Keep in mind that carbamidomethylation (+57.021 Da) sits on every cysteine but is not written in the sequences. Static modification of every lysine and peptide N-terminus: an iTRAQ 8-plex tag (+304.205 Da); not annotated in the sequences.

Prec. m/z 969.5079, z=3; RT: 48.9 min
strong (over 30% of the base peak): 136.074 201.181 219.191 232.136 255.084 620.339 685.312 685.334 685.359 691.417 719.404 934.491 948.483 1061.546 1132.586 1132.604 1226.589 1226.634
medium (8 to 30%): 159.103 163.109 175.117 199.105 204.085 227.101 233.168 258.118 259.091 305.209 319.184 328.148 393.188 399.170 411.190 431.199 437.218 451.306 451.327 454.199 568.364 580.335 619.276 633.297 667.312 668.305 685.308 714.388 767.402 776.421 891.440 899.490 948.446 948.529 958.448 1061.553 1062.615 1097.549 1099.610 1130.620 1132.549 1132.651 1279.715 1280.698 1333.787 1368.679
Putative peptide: SNNVGDGLAFFIAAPETTIPPGSNGR (0.90)
Modifications: only the fixed ones | Intensity explained: 21% | Bond coverage: 8 of 25 | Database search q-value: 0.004 | Precursor neutral mass: 2905.502 Da | Peptide ends: one end was not made by the enzyme
Assigned peaks: 175.117: y1 | 620.339: b3 | 719.404: b4 | 776.421: b5 | 891.440: b6 | 948.483: b7 | 1061.553: b8 | 1132.586: b9 | 667.312: y7-NH3 | 328.148: internal-PET

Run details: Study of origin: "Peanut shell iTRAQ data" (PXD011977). Organism(s): Arachis hypogaea. Conditions of this sample: run type: fraction series; material: shell; extract: high-pH reversed-phase peptide fraction; itraq channels: mixed treatment conditions. Enzyme used for proteolysis: trypsin. Acquired on TripleTOF 5600.